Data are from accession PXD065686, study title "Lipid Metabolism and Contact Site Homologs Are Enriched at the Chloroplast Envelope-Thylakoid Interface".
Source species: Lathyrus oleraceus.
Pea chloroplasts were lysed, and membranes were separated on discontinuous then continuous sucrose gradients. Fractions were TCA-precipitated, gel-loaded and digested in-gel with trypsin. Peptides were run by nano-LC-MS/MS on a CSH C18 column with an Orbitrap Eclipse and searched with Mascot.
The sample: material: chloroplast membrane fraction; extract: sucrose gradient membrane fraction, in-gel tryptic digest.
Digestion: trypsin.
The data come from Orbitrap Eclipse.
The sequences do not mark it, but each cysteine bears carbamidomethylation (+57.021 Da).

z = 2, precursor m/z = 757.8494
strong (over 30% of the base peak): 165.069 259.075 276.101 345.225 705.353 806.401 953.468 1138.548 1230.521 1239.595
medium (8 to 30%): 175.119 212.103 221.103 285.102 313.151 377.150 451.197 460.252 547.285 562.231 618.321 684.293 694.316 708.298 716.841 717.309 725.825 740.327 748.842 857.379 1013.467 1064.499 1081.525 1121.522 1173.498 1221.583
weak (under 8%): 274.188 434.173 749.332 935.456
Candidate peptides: {"M(+15.99)QTGQFTSASN(+0.98)AVR": "near certain"}
Formula: C61H99N19O24S
Calculated mass: 1513.6831 Da
Error: +0.8 ppm
Explained intensity: 76%
Cleavages seen: 12 of 13
Measured neutral mass: 1513.684 Da
Residues the ladder does not order: M1-Q2
Ion assignments: y1 at 175.12, b2-64 at 212.10, b2-17 at 259.08, y2 at 274.19, b2 at 276.10, b3-64 at 313.15, y3 at 345.23, b3 at 377.15, b4 at 434.17, y4 at 460.25, y5 at 547.29, b5 at 562.23, y6 at 618.32, y7 at 705.35, parent-18^2 at 748.84, parent-17^2 at 749.33, y8 at 806.40, y9-18 at 935.46, y9 at 953.47, y10-17 at 1064.50, y10 at 1081.53, y11-17 at 1121.52, y11 at 1138.55, y12-18 at 1221.58, y12 at 1239.60